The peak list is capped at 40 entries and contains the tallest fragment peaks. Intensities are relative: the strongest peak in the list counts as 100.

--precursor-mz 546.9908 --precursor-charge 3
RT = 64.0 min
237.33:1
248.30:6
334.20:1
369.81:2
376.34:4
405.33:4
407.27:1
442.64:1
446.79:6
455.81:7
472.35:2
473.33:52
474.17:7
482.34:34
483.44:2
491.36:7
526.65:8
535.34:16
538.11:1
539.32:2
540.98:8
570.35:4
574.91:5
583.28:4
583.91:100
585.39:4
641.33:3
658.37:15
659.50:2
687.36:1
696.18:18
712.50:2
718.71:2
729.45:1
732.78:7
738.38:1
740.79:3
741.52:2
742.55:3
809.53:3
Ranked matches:
#1 (tmt)-TPAAPAATANAPK(tmt) 0.99
PTMs: a TMT 6/10/11-plex tag on the N-terminus and a TMT 6/10/11-plex tag on K13
Molecular formula: C67[13C]8H125N17[15N]2O21
Mass error: -0.0 ppm
Share of listed intensity explained: 78%
Bonds covered: 6 of 12
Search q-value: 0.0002
Protein match: Uncharacterized protein (PAPYR_10294, A0ABQ8UDI0)
Location: 178-190
Precursor neutral mass: 1637.951 Da
Residues whose order the peaks leave open: T1-A4, P5-A7, N10-A11
Identified fragments:
  583.91 b(11)++
  473.33 y(2)
  482.34 b(9)-H2O++
  535.34 y(9)++
  658.37 y(4)
  526.65 y(9)-H2O++ or y(9)-NH3++
  474.17 y(2) iso1
  455.81 b(8)++
  491.36 b(9)++
  446.79 b(8)-H2O++
  574.91 b(11)-H2O++
  570.35 b(4)
  376.34 y(1)
  405.33 b(7)++
  809.53 b(7)
  539.32 b(10)-H2O++
  659.50 y(4) iso1

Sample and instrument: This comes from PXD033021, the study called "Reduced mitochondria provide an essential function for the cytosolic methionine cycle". The sample was taken from Paratrimastix pyriformis. Sample details: material: cells; tmt channels: differential centrifugation subcellular fractions (LOPIT). Protease: trypsin. Data were collected with CID fragmentation on Orbitrap Fusion. Fragments were measured at unit resolution, so match them within 0.5 m/z.